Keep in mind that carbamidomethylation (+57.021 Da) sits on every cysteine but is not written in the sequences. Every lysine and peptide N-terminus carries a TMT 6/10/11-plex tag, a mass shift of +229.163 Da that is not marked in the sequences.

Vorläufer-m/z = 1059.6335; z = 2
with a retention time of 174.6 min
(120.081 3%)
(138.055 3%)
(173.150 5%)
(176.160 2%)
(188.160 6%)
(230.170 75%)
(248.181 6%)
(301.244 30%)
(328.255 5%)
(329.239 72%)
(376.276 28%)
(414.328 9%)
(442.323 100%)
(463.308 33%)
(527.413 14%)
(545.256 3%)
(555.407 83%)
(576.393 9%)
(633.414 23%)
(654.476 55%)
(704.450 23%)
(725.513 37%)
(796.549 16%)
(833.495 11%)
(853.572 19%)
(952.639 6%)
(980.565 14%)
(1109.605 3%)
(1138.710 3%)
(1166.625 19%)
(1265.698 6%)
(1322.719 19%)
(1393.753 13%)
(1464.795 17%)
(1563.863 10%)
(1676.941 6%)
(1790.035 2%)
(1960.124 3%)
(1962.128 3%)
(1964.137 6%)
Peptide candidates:
1. VLIVAAGVGEFEAGISK (99%)
Chemical formula: C92[13C]8H166N20[15N]2O27
Theoretical neutral mass: 2117.2502 Da
Mass error: +1.1 ppm
Intensity explained: 95%
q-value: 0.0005
Neutral mass: 2117.252 Da
Order not fixed by the main ion series: none
Explained peaks:
mz,ion
120.081,imm(F)
230.170,cleaved tag
301.244,a1
329.239,b1
376.276,y1
414.328,a2
442.323,b2
463.308,y2
527.413,a3
555.407,b3
576.393,y3
633.414,y4
654.476,b4
704.450,y5
725.513,b5
796.549,b6
833.495,y6
853.572,b7
952.639,b8
980.565,y7
1109.605,y8
1138.710,b10
1166.625,y9
1265.698,y10
1322.719,y11
1393.753,y12
1464.795,y13
1563.863,y14
1676.941,y15
1790.035,y16

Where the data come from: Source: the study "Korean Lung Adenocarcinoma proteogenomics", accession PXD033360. Organism of origin: Homo sapiens. Digested with trypsin. The peptide ions were fragmented by HCD; the mass spectrometer was Q Exactive.